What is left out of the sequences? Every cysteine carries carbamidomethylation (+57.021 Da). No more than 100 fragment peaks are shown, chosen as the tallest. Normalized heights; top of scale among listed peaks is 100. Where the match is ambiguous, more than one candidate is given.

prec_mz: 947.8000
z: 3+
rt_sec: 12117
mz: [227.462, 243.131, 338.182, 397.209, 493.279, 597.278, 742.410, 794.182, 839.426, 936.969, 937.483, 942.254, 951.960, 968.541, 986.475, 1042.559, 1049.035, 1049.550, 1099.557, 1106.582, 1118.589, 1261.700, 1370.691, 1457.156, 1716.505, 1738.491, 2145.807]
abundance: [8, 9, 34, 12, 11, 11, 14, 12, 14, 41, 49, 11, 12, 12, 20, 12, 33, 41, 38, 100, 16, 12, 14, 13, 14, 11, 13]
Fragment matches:
mz,ion
397.209,y3
597.278,y5
839.426,y7
986.475,y8
1049.035,y19²⁺
1099.557,y9
1370.691,y12
Putative peptide: EQDGSDLPPLGQYATGILFLEAESYK
Confidence in the match: 0.60
Neutral mass: 2840.378 Da

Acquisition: The origin of the sample is Caenorhabditis elegans. The proteins were cleaved with trypsin. Instrument used: Q Exactive.